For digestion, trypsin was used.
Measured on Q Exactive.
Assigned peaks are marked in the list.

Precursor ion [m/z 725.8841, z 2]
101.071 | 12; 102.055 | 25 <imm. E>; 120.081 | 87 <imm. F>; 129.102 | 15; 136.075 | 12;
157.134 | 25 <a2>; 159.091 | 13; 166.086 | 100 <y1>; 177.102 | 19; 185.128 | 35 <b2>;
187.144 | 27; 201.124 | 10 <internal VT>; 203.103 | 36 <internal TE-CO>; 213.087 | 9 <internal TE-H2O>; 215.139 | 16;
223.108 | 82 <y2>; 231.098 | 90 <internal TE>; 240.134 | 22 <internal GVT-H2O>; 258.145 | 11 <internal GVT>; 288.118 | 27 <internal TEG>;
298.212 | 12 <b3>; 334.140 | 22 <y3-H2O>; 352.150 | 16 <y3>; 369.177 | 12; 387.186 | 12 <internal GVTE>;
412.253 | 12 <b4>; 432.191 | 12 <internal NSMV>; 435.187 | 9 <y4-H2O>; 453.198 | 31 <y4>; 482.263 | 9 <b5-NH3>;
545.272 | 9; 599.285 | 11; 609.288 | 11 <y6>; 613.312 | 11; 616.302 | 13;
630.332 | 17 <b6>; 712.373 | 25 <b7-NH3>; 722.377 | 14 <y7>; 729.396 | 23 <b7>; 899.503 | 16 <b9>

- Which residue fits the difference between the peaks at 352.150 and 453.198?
  Gap of 101.048 observed, consistent with residue mass 101.048 for threonine (T).

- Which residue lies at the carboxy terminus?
  That is phenylalanine (F).

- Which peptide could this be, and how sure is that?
  ALLNSMVIGVTEGF (0.99)